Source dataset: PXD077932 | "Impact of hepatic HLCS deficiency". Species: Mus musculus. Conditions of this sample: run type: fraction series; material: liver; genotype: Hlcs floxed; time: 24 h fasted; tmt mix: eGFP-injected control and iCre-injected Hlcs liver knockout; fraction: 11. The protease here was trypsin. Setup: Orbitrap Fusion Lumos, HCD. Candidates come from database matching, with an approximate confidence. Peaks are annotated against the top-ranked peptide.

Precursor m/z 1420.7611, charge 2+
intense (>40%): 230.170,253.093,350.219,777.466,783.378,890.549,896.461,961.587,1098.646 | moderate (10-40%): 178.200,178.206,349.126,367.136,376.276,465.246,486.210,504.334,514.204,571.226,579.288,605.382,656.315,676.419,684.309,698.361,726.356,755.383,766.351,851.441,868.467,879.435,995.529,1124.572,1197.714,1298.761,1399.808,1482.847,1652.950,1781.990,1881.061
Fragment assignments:
* 230.170 = intact tag
* 253.093 = internal HD
* 350.219 = b3
* 367.136 = internal HDN
* 376.276 = y1
* 465.246 = b4
* 504.334 = y2
* 514.204 = internal HDNF
* 579.288 = b5
* 605.382 = y3
* 676.419 = y4
* 698.361 = a6
* 726.356 = b6
* 755.383 = a7
* 766.351 = b7-17
* 777.466 = y5
* 783.378 = b7
* 868.467 = a8
* 879.435 = b8-17
* 890.549 = y6
* 896.461 = b8
* 961.587 = y7
* 995.529 = b9
* 1098.646 = y8
* 1124.572 = b10
* 1197.714 = y9
* 1298.761 = y10
* 1399.808 = y11
* 1482.847 = y12-64
* 1652.950 = y14-64
* 1781.990 = y15-64
* 1881.061 = y16-64
Best hit: VIHDNFGIVEGLM(ox)TTVHAITATQK(tmt)
Confidence in the match: high
PTMs: oxidation on M13 and a TMT 6/10/11-plex tag on K24
Mass error: -1.0 ppm
Explained intensity: 87%
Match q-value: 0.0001
Neutral mass: 2839.508 Da
Residues the ladder does not order: V1-H3, G11-M13